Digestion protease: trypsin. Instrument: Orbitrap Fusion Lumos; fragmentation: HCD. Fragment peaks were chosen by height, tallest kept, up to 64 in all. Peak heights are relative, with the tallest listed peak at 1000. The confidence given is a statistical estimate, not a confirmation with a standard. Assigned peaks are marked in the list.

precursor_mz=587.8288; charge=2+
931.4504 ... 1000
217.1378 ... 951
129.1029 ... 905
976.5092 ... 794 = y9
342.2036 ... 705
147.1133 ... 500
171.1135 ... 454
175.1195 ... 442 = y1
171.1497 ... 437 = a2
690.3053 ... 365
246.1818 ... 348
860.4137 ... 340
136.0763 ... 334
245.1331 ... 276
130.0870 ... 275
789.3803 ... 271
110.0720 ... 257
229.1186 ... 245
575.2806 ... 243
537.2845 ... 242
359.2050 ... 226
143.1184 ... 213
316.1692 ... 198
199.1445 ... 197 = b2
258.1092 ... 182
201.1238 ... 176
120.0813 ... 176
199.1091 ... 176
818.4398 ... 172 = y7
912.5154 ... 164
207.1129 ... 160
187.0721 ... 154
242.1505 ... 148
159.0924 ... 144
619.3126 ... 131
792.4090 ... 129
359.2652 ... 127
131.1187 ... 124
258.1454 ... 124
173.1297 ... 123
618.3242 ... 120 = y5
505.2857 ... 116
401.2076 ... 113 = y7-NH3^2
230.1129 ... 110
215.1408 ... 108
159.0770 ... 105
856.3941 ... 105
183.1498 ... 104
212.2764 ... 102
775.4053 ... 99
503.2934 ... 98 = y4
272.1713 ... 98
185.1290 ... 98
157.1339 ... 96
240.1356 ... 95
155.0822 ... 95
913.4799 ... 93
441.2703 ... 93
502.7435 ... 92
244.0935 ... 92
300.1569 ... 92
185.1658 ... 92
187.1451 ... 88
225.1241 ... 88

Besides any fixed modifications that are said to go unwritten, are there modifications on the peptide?
No, there is none to report.

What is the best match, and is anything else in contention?
VVSASLDQTVR (99%)

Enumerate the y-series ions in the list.
y1, y4, y5, y7 and y9.